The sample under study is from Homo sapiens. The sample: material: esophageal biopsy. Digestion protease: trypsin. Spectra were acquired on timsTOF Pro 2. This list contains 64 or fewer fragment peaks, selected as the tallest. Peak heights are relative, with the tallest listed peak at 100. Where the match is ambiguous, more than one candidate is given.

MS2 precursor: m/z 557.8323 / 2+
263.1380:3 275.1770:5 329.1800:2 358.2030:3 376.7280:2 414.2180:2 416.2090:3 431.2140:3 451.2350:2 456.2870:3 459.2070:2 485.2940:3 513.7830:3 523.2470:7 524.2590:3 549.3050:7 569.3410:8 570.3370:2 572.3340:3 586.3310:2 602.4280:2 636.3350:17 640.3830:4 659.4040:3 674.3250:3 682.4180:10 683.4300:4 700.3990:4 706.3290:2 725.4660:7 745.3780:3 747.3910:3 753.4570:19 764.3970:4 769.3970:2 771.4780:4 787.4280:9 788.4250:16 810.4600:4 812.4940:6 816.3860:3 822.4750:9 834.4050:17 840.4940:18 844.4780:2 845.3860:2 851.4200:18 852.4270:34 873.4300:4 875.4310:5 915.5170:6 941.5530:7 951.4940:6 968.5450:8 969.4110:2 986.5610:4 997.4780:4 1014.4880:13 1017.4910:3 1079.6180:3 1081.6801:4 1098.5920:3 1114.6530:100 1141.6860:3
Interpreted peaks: y6 = 659.4040; b5 = 569.3410; b6 = 682.4180; b7 = 753.4570; b8 = 840.4940; b9 = 968.5450; y4-NH3 = 416.2090; b8-H2O = 822.4750; a7 = 725.4660; a8 = 812.4940; precursor = 1114.6530
Proposed peptide: AREVLLASQK
How sure: very high, 99%
Mods: none | Chemical formula: C48H87N15O15 | Precursor error: -0.5 ppm | Share of listed intensity explained: 40% | Bonds covered: 6 of 9 | Taxon: Homo sapiens
Likely interfering peptide: VYSQLTM[Oxidation]QK (2+, m/z 557.28): b2 = 263.1380; y4 = 523.2470; y5 = 636.3350; y6 = 764.3970; y7 = 851.4200; y8 = 1014.4880